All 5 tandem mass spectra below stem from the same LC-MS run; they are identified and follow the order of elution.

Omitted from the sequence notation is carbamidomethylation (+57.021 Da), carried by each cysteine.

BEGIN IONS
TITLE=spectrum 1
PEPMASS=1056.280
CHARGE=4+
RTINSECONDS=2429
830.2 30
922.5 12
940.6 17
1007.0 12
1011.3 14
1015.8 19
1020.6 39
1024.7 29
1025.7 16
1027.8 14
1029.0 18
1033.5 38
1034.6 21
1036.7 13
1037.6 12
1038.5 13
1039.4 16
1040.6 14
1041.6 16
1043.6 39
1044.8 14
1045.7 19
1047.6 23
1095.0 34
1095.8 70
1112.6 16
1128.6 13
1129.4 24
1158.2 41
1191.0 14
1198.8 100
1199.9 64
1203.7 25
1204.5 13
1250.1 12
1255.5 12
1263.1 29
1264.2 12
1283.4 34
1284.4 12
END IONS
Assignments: [(830.2, "y15++"), (1198.8, "y21++"), (940.6, "b9"), (922.5, "b9-H2O or b26+++"), (1095.0, "b21++ or y30+++")]
Best hit: LSLEGDHSTPPSAYGSVKPYTNFDAERDALNIETAVKTK
Reliability: 90%
PTMs: none
Explained intensity: 20%
Measured neutral mass: 4221.091 Da
Order not shown by the fragments: L1-T9, P10-K18, P19-D24, A25-K39

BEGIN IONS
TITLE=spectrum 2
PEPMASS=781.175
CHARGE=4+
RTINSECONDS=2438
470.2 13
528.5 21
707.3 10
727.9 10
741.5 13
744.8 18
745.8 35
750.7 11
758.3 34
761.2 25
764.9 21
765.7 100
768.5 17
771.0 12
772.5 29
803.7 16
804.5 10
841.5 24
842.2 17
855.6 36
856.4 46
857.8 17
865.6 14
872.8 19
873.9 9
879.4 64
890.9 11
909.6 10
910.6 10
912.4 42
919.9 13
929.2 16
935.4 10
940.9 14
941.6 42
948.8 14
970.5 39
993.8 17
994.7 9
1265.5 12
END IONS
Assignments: [(528.5, "y5"), (744.8, "y7"), (872.8, "y8"), (750.7, "y14++"), (855.6, "y16++"), (929.2, "y17++"), (841.5, "y23+++"), (707.3, "b13++"), (873.9, "y8 13C")]
Best hit: (+42.01)-TASSVLLHTGQKM(+15.99)PLIGLGTWKSEPGQVK
Reliability: 90%
PTMs: acetylation on the N-terminus and oxidation on M13
Explained intensity: 18%
Measured neutral mass: 3120.671 Da
Order not shown by the fragments: T1-L6, L7-K12, P14-L15, I16-W21, S23-E24, P25-K29

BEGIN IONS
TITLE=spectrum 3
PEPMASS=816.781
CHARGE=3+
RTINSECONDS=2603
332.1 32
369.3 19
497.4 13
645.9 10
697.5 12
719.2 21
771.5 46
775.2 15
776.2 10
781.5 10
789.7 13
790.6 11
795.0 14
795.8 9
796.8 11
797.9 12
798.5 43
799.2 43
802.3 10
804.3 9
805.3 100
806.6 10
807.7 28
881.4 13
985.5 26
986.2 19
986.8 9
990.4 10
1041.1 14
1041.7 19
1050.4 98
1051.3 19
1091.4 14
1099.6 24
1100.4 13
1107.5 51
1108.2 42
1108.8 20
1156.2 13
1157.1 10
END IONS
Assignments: [(369.3, "y3"), (497.4, "y4"), (697.5, "y6"), (881.4, "y8"), (645.9, "y12++"), (985.5, "y18++"), (1050.4, "y19++"), (1107.5, "y20++"), (1156.2, "y21++"), (771.5, "y21+++"), (332.1, "b3-H2O"), (719.2, "b13-H2O++")]
Best hit: HPDEPVLLEEPVVLALAEKHGR
Reliability: 90%
PTMs: none
Explained intensity: 39%
Measured neutral mass: 2447.321 Da
Order not shown by the fragments: P5-E10, P11-L14, A15-L16, A17-E18, H20-R22

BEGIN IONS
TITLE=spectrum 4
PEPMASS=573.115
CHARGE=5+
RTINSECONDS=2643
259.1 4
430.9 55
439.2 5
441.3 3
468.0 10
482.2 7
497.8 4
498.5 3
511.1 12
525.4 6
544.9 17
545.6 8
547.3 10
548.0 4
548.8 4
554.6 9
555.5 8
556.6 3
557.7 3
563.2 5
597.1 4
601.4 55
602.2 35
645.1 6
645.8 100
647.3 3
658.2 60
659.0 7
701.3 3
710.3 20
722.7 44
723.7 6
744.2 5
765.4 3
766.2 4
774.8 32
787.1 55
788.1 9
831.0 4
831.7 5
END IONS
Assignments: [(441.3, "y8++"), (547.3, "y10++"), (645.8, "y12++"), (430.9, "y12+++"), (710.3, "y13++"), (774.8, "y14++"), (831.0, "y15++"), (554.6, "y15+++"), (544.9, "b9++"), (601.4, "b10++"), (658.2, "b11++"), (787.1, "b13++"), (468.0, "y13-H2O+++ or y13-NH3+++"), (722.7, "b12++ or b19+++")]
Best hit: AWRHPDEPVLLEEPVVLALAEKHGR
Reliability: 90%
PTMs: none
Explained intensity: 74%
Measured neutral mass: 2860.539 Da
Order not shown by the fragments: A1-V9, P14-V15, V16-L17, A18-R25

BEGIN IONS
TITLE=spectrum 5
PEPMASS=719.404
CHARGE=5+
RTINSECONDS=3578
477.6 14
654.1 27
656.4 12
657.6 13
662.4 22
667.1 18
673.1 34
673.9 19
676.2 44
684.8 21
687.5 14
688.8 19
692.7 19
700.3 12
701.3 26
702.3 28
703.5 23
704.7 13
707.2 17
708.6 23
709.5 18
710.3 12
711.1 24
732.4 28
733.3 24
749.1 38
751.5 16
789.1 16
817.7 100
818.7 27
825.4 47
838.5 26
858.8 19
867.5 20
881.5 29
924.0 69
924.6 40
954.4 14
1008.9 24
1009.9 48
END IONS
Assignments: [(662.4, "y6"), (825.4, "y7"), (676.2, "y12++"), (789.1, "y14++"), (867.5, "b17++"), (924.0, "b18++"), (673.1, "b20+++"), (817.7, "y15++ or b16++")]
Best hit: ELPSALKSALSGHLETVILGLLKTPAQYDASELK
Reliability: 90%
PTMs: none
Explained intensity: 33%
Measured neutral mass: 3591.984 Da
Order not shown by the fragments: E1-V17, L19-G20, K23-Q27, D29-K34

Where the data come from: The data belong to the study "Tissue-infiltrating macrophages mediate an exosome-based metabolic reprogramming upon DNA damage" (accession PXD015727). Species sampled: Mus musculus. Sample details: run type: fraction series; material: bone marrow-derived macrophage conditioned medium; medium: serum-free medium; time: 24 hours culture; extract: SDS-PAGE gel slices, in-gel trypsin digest. The digest was prepared with trypsin. Instrument = LTQ Orbitrap. The fragment scans are low resolution (about ±0.5 m/z).